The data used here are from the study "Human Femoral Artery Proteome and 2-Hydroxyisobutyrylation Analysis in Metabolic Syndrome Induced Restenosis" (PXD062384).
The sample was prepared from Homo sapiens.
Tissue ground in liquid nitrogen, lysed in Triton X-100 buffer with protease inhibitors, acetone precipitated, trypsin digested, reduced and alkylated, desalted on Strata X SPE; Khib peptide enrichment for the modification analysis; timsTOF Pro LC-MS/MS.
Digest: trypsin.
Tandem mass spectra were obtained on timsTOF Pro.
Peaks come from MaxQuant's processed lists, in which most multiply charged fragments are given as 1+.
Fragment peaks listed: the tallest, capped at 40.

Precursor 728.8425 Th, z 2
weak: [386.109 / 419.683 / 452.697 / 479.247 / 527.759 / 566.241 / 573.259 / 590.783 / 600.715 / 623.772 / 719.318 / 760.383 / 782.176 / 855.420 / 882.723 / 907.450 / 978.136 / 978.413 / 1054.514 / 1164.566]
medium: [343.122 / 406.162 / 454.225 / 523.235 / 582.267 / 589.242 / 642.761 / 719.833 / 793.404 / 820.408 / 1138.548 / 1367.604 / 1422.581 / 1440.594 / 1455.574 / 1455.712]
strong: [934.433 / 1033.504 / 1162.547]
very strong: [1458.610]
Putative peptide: SSNNPHSPIVEEF (prob. 0.99)
PTMs: none | Formula: C63H93N17O23 | Theoretical neutral mass: 1455.6630 Da | Precursor error: +5.1 ppm | Backbone bonds with an ion: 5 of 12 | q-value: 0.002
What each peak is: {"406.162": "y3-H2O", "523.235": "y4", "527.759": "y9²⁺", "573.259": "b11-NH3²⁺", "719.833": "precursor-H2O²⁺", "820.408": "y7", "934.433": "b9", "1033.504": "b10", "1054.514": "y9", "1162.547": "b11"}